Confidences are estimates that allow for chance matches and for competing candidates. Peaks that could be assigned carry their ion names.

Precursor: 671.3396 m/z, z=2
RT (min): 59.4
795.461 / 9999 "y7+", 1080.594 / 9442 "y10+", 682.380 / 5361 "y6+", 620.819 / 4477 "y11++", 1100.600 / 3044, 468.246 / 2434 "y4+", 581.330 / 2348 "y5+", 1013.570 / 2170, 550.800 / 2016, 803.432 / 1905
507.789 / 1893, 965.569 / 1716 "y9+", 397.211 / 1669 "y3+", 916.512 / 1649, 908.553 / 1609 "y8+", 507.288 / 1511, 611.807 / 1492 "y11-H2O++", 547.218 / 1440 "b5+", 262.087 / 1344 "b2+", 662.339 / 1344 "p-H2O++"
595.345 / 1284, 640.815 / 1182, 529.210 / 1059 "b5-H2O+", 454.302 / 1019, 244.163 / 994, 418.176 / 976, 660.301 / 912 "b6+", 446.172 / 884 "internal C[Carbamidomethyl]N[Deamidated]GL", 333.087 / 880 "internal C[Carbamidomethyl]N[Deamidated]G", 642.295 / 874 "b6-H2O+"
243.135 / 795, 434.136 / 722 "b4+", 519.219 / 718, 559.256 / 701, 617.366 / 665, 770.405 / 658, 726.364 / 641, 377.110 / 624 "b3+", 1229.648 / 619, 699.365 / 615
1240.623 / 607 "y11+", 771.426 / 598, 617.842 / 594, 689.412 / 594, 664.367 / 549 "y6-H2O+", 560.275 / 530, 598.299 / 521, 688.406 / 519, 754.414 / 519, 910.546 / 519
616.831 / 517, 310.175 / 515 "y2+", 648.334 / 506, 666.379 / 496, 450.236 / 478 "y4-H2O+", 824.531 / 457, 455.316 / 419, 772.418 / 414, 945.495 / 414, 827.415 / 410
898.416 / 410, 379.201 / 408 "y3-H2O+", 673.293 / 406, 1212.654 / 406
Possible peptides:
1) TC[Carbamidomethyl]N[Deamidated]GLLTLASYK	almost certain, 99%
Modified residues: carbamidomethylation on C2 and deamidation on N3
Formula: C58H96N14O20S
Precursor mass error: +0.0 ppm
Bonds covered: 10 of 11
Measured neutral mass: 1340.665 Da

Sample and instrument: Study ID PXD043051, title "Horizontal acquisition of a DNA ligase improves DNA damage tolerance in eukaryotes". Sampled organism(s): Adineta vaga. Sample details: material: whole animal soluble protein extract. Enzyme: trypsin. MS used: timsTOF Pro.